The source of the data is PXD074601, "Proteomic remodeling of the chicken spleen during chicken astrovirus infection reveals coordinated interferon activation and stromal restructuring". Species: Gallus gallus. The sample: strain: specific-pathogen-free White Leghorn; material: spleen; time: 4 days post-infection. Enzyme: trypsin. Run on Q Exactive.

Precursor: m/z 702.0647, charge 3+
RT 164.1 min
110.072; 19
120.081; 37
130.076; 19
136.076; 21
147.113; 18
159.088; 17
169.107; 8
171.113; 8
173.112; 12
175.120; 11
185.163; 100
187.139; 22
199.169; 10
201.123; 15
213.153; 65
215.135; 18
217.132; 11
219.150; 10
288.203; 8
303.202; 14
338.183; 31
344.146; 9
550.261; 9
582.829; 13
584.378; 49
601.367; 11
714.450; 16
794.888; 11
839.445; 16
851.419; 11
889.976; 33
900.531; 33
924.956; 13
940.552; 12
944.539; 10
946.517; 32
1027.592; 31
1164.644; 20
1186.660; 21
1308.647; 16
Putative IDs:
- VIITADDVLHSWAVPALGVK (fairly high)
Formula: C98H158N24O27
Precursor mass error: -0.3 ppm
Bonds covered: 8 of 19
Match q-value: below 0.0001
Measured neutral mass: 2103.172 Da
Annotated peaks: 147.11 = y1 +K; 303.20 = y3 +GV; 584.38 = y6 +PAL; 1027.59 = y10; 582.83 = y11^2+ +H; 839.45 = y16^2+; 889.98 = y17^2+ +T; 946.52 = y18^2+ +I; 185.16 = a2; 171.11 = int AV; 338.18 = int LHS; 110.07 = imm H